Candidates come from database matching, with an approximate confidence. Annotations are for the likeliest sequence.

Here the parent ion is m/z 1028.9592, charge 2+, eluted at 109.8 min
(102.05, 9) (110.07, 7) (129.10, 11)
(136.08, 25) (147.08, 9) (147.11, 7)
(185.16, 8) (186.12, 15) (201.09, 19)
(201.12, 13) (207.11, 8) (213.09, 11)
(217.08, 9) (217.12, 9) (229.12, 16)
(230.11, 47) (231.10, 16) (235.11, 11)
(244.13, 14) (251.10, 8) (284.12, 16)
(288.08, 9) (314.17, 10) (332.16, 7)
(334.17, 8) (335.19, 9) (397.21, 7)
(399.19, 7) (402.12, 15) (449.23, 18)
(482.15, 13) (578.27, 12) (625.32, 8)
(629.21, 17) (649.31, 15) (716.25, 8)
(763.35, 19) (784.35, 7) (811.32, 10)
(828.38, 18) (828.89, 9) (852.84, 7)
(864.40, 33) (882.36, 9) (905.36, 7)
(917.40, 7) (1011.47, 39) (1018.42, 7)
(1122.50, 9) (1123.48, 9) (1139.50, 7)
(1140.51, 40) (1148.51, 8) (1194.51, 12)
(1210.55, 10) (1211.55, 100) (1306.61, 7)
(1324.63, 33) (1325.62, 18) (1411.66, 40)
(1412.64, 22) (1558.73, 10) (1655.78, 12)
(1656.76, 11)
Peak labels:
147.11 → y1+ +K
335.19 → y3+ +TS
449.23 → y4+ +N
578.27 → y5+ +Q(+0.98)
649.31 → y6+ +A
763.35 → y7+ +N
864.40 → y8+ +T
1011.47 → y9+ +F
1140.51 → y10+ +E
1211.55 → y11+ +A
1324.63 → y12+ +L
1411.66 → y13+ +S
1558.73 → y14+ +F
1655.78 → y15+ +P
288.08 → b3+ +DGD
402.12 → b4+ +N
917.40 → b9+
129.10 → y1-H2O+
217.12 → y2-NH3+
1122.50 → y10-H2O+
1123.48 → y10-NH3+
1194.51 → y11-NH3+
1306.61 → y12-H2O+
482.15 → b5-NH3+
629.21 → b6-NH3+
716.25 → b7-NH3+
201.09 → internal AE
201.12 → internal SL
207.11 → internal FS-CO
235.11 → internal FS
314.17 → internal LAE
332.16 → internal PFS
102.05 → Imm-E
Match: DGDNPFSLAEFTNAQ(+0.98)NTSK, probability 95%
Modified residues: deamidation on Q15; Chemical formula: C87H129N23O35; Theoretical neutral mass: 2055.9021 Da; Matched intensity: 61%; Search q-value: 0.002; Source protein: WxL domain-containing protein (GXM18_15590, A0ABX6JDN2); Protein positions: 113-131; Protein's organism: Blautia producta; Order not fixed by the main ion series: D1-D3, T17-S18

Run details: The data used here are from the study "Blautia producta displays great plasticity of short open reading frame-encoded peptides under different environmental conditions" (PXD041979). Derived from Blautia producta ATCC 27340 = DSM 2950. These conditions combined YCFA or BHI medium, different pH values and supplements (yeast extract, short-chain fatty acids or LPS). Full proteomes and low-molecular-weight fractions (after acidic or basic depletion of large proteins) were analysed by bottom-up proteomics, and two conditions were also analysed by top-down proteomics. Cells were lysed by freeze-thaw in guanidine buffer. Large proteins were depleted by ACN precipitation with NaCl/TFA (acidic) or TEAB (basic). Samples were trypsin-digested for bottom-up C18 nanoLC-MS/MS (Q Exactive Plus, DDA HCD) or run intact by top-down C4 LC-FAIMS-MS/MS (Orbitrap Fusion Lumos). The sample: strain: DSM 2950; genome: CP039126; material: cells; time: exponential phase; medium: YCFA; extract: low-molecular-weight fraction, basic depletion (ACN/TEAB). The protein sample was treated with trypsin for digestion. The experiment used HCD for fragmentation.